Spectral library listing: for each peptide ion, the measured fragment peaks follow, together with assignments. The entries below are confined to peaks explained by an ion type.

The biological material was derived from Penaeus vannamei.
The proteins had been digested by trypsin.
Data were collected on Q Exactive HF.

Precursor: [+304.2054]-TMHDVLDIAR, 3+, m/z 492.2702
```text
> 110.071 / 100 Imm-H
> 395.195 / 65 b4(2+)
> 537.296 / 34 b2
> 801.446 / 30 y7
> 359.242 / 27 y3
> 175.119 / 25 y1
> 587.350 / 24 y5
> 686.419 / 24 y6
> 406.256 / 22 b1
> 474.267 / 15 y4
> 337.681 / 13 b3(2+)
> 509.299 / 11 a2
> 519.285 / 10 b2-H2O
> 104.053 / 8 Imm-M
> 444.727 / 8 b5(2+)
> 558.780 / 7 b7(2+)
> 469.757 / 6 y8(2+)
> 938.501 / 5 y8
> 229.128 / 5 y2-NH3
> 158.093 / 5 y1-NH3
> 328.184 / 5 internal DVL
> 457.234 / 4 y4-NH3
> 342.207 / 4 y3-NH3
> 386.187 / 3 b4-H2O(2+)
```
Confidence: 99%